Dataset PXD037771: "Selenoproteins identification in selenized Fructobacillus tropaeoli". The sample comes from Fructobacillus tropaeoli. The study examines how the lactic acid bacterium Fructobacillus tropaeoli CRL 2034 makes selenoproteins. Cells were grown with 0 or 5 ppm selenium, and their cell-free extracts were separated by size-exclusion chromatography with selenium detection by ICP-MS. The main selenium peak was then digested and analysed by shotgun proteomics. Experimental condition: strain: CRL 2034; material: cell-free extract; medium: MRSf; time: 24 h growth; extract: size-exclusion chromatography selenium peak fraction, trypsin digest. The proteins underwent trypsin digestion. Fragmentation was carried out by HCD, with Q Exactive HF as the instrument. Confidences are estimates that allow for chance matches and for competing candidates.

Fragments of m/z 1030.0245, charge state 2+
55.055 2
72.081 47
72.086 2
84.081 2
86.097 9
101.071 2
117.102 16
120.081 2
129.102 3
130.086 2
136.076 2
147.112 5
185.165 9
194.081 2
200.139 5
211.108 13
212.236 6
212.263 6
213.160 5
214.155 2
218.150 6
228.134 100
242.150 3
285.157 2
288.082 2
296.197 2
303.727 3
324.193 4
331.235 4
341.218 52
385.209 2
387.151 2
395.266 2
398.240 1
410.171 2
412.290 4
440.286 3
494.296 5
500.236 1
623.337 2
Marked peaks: {"b2": 228.134, "b3": 341.218, "imm. V": 72.081, "b2-NH3": 211.108, "internal LV-CO": 185.165, "imm. L/I": 86.097, "y2": 218.150, "internal LV": 213.160, "y4": 494.296, "y1": 147.112, "a2": 200.139, "y3": 331.235, "b3-NH3": 324.193, "a4": 412.290, "internal QL": 242.150, "b4": 440.286, "y1-H2O": 129.102, "imm. Y": 136.076, "internal QL-CO": 214.155, "imm. F": 120.081, "internal VGDD": 387.151, "imm. Q": 101.071, "imm. K-NH3": 84.081, "internal LVGD": 385.209, "internal GDD": 288.082, "y1-NH3": 130.086, "internal DFF": 410.171, "y5": 623.337, "internal QLVG": 398.240}
Leading candidate: VQLVGDDFFVTNTEYLAK, probable
Modified residues: none
Chemical formula: C95H143N21O30
Error: +1.7 ppm
Protein match: Enolase (eno, A0A3F3HFR4)
Taxon: Fructobacillus tropaeoli
Order not shown by the fragments: V1-Q2, G5-T13